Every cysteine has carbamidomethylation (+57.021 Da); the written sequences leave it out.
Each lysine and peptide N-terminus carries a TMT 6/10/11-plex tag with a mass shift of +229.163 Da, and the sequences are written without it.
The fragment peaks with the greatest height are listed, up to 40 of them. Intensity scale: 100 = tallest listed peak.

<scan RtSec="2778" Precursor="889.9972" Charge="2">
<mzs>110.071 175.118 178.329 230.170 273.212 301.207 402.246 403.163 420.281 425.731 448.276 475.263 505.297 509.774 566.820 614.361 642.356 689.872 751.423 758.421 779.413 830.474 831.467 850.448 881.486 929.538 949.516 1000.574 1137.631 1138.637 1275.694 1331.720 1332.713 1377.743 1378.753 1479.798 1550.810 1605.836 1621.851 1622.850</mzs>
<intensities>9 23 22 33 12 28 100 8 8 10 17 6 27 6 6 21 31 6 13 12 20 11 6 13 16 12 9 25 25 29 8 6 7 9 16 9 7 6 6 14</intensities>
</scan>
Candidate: AFGHHAVSLLDGGLR, 99%
Modifications: only the fixed ones
Chemical formula: C77[13C]4H128N23[15N]O21
Cleavages seen: 9 of 14
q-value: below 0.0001
Organism: Homo sapiens
Stretches of unproven order: S8-D11, G12-L14
What each peak is: 175.118: y1, 402.246: y4, 830.474: y8, 929.538: y9, 1000.574: y10, 1137.631: y11, 1331.720: y13, 301.207: b1, 448.276: b2, 505.297: b3, 642.356: b4, 779.413: b5, 850.448: b6, 949.516: b7, 475.263: b7 2+, 1377.743: b11, 509.774: b8-H2O 2+, 273.212: a1, 420.281: a2, 614.361: a4, 751.423: a5, 881.486: precursor-NH3 2+, 110.071: imm(H), 230.170: whole tag, 1138.637: y11 isotope, 1332.713: y13 isotope

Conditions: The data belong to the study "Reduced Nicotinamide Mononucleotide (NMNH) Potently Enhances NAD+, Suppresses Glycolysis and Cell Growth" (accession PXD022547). Sample: Homo sapiens. The study tests whether reduced nicotinamide mononucleotide (NMNH) raises NAD+ and NADH more strongly than NMN and how it affects glycolysis, the TCA cycle and cell growth. Proteomics of human cultured cells treated with NMNH or control used TMT sixplex labelling, so each run holds a mix of conditions, apparently split into HPLC fractions. Recorded for this sample: material: cultured cells. Proteins were subjected to digestion with trypsin. Instrument: Orbitrap Fusion Lumos (fragmentation by HCD).